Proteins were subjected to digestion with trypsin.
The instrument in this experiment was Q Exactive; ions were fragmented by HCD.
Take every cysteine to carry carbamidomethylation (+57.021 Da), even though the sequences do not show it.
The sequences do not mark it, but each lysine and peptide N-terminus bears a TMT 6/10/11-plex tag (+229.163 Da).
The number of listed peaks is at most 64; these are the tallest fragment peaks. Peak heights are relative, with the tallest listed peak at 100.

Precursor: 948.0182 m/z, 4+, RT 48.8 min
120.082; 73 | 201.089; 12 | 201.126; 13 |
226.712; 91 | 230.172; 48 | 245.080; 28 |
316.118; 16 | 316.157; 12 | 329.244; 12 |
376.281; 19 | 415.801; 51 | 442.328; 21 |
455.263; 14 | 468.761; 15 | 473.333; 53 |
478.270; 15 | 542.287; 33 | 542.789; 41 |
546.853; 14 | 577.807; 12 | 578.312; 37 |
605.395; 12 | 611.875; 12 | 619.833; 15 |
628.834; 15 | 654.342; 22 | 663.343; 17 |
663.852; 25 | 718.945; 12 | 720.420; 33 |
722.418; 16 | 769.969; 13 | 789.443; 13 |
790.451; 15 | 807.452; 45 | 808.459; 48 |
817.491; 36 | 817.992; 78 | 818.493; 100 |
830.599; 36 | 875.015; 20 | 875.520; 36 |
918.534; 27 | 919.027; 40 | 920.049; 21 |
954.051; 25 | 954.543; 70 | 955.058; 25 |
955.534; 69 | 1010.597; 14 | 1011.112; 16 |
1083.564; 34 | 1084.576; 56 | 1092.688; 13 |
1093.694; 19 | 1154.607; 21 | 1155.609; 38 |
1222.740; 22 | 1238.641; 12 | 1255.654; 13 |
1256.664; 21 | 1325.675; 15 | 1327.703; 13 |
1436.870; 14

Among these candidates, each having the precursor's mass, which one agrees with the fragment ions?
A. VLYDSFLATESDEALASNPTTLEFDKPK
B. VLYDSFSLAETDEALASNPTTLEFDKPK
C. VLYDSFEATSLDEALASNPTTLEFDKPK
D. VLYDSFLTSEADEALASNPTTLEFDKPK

(C)

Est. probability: 99%
Labelled peaks: 120.082 is imm F; 954.543 is b6; 955.534 is b6 isotope; 473.333 is y2; 415.801 is y3++; 230.172 is intact tag; 807.452 is b5; 830.599 is y3; 817.491 is y10++; 1083.564 is b7; 542.287 is internal-PTTLE; 720.420 is b4; 1154.607 is b8; 442.328 is b2; 376.281 is y1; 316.118 is internal-DEA; 546.853 is y5++; 1255.654 is b9; 789.443 is b5-H2O; 1092.688 is y5; 605.395 is b3; 329.244 is b1; 316.157 is internal-SLD